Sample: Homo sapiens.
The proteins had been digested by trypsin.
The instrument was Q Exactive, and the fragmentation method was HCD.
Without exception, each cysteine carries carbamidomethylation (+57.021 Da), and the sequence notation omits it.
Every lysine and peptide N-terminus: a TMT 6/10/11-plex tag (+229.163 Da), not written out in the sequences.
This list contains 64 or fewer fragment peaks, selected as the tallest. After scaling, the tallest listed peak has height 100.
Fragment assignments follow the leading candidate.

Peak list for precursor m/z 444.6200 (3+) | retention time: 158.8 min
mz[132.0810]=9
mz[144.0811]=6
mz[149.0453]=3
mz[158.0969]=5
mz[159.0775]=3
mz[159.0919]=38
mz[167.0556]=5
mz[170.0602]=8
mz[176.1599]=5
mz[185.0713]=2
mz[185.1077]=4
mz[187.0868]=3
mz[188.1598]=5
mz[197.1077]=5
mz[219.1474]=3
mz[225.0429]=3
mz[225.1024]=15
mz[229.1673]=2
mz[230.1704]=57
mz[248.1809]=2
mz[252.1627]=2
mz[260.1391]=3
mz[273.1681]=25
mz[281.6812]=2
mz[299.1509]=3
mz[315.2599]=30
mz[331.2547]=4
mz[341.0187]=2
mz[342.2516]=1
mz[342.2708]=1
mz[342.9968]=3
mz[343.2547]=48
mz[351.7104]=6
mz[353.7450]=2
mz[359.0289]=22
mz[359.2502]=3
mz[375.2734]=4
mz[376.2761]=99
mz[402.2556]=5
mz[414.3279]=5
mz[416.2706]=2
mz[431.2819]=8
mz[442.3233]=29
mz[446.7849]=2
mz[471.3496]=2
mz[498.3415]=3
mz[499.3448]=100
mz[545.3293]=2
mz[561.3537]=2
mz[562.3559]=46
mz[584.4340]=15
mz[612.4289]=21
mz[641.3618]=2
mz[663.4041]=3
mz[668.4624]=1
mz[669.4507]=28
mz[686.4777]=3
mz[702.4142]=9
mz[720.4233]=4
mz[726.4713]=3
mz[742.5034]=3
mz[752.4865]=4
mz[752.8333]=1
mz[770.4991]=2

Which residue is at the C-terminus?
Lysine (K)

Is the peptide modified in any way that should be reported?
No reportable modification.

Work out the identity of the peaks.
159.0775: int(GT), 159.0919: imm. W, 230.1704: intact tag, 273.1681: y2-NH3^2, 281.6812: y2^2, 315.2599: a1, 343.2547: b1, 351.7104: y4-H2O^2, 359.2502: y1-NH3, 376.2761: y1, 414.3279: a2, 442.3233: b2, 471.3496: a3, 499.3448: b3, 545.3293: y2-NH3, 562.3559: y2, 584.4340: a4, 612.4289: b4, 663.4041: y3, 669.4507: b5, 702.4142: y4-H2O, 720.4233: y4, 742.5034: a6, 752.4865: b6-H2O, 770.4991: b6

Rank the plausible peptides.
{"IVGLGTWK": "confident"}

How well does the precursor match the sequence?
Compared with the calculated m/z (444.6199), the error amounts to +0.2 ppm.

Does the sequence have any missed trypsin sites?
No.

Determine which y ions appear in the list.
y1, y2, y3 and y4.

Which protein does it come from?
Aldo-keto reductase family 1 member B10 (AKR1B10, O60218), residues 15 to 22.